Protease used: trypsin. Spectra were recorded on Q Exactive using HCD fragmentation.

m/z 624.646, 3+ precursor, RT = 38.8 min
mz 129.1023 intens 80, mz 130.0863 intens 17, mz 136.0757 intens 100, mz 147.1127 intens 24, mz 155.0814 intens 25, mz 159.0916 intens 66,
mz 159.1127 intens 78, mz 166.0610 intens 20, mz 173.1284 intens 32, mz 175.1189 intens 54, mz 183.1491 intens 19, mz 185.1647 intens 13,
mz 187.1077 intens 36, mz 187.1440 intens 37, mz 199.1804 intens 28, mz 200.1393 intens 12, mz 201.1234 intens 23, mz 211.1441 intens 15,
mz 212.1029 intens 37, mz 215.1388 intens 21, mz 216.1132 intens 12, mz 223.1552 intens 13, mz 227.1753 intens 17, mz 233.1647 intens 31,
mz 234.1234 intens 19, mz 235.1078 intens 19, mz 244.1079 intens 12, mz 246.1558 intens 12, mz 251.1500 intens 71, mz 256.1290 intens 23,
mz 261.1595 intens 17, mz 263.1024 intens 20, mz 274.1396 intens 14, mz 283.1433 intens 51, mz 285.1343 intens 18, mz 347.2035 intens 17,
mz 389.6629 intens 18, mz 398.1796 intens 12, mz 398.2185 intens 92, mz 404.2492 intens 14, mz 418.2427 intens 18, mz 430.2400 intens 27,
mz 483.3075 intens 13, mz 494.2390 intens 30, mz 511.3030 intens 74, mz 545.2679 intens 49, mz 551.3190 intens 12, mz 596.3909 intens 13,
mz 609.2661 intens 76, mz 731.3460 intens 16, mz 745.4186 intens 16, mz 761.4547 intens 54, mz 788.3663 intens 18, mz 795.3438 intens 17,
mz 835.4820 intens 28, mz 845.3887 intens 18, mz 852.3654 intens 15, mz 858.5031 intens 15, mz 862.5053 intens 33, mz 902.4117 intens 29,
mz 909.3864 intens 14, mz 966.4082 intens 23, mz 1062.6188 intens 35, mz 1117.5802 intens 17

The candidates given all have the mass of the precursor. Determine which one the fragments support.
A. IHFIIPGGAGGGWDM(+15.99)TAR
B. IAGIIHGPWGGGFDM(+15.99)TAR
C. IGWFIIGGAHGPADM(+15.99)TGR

Option: A; peptide: IHFIIPGGAGGGWDM(+15.99)TAR.

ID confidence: 99%
Peak identities:
imm. W: 159.0916
y1: 175.1189
internal PGG: 212.1029
a2: 223.1552
y2: 246.1558
b2: 251.1500
y3: 347.2035
y6-NH3^2+: 389.6629
y6^2+: 398.1796
b3: 398.2185
b8^2+: 418.2427
y4-CH4SO: 430.2400
a4: 483.3075
y4: 494.2390
b4: 511.3030
y5-CH4SO: 545.2679
y5: 609.2661
y6-CH4SO: 731.3460
y7-CH4SO: 788.3663
y6: 795.3438
b8: 835.4820
y8-CH4SO: 845.3887
y7: 852.3654
y9-CH4SO: 902.4117
y8: 909.3864
y9: 966.4082
Probable second peptide in the scan: SVSITPIFTGVK, 2+, precursor 624.86. Ions: y1 147.1127, b2 187.1077, b3 274.1396, y4 404.2492, y5 551.3190, y7 761.4547, y8 862.5053, y10 1062.6188